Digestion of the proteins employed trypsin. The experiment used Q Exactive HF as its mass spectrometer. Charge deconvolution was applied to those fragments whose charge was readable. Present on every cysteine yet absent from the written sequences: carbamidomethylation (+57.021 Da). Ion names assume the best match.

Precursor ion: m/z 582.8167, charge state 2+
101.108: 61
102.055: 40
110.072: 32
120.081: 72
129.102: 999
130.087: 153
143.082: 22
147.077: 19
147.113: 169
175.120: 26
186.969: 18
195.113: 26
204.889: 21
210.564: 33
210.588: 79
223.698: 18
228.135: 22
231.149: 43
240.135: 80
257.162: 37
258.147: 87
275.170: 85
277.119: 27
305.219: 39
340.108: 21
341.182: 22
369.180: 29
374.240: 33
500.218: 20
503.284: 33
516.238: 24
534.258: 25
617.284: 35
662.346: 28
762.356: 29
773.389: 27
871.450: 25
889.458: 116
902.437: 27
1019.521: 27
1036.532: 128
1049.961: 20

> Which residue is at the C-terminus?
K (lysine).

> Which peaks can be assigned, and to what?
y1 +K 147.113
y2 +Q 275.170
y3 +V 374.240
y4 +E 503.284
y7 +EEK 889.458
y8 +F 1036.532
b4 534.258
b5 +K 662.346
y1-H2O 129.102
y1-NH3 130.087
y2-H2O 257.162
y2-NH3 258.147
y7-H2O 871.450
b4-H2O 516.238
b6-H2O 773.389
a1 101.108
immonium E 102.055
immonium F 120.081

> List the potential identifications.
{"KFEEKEVQK": "99%"}

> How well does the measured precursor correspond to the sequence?
That is an error of +0.2 ppm, since the calculated m/z is 582.8166.

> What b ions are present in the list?
b4 and b5.

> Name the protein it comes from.
Chaperone protein DnaK (dnaK, Q0K757), residues 76 to 84.

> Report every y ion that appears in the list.
y1, y2, y3, y4, y7 and y8.